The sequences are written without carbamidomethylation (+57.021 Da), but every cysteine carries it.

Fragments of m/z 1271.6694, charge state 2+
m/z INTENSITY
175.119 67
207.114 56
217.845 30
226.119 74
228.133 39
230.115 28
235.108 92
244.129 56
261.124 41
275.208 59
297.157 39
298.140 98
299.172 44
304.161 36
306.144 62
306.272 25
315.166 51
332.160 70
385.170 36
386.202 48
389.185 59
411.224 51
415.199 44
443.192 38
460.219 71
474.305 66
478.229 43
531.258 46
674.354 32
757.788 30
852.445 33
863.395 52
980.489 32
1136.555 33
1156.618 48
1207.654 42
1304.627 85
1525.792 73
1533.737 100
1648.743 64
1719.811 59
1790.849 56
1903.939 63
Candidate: YAATAAINIQPAYLTGAYAIDDKK
ID confidence: 0.90
Alternatives: -
Calculated mass: 2541.3115 Da
Bonds covered: 6 of 23
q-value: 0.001
Order not fixed by the main ion series: Y1-A2, T4-A5, A6-Q10, P11-A17, Y18-D22
Interpreted peaks:
* 275.21 = y2
* 852.45 = y7
* 1525.79 = y14
* 235.11 = b2
* 306.14 = b3
* 478.23 = b5
* 389.19 = b4-H2O
* 460.22 = b5-H2O
* 531.26 = b6-H2O
* 207.11 = a2
* 226.12 = int. AAT-H2O
* 230.12 = int. TGA
* 244.13 = int. AAT
* 297.16 = int. QPA
* 299.17 = int. AIN
* 315.17 = int. AATA
* 332.16 = int. PAY

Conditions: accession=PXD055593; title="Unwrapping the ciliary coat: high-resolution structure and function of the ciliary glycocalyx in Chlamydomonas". organism=Chlamydomonas reinhardtii. Conditions of this sample: strain: M32; genotype: wild type; material: isolated cilia. The protein sample was treated with trypsin for digestion. Instrument = Q Exactive HF; fragmentation = HCD.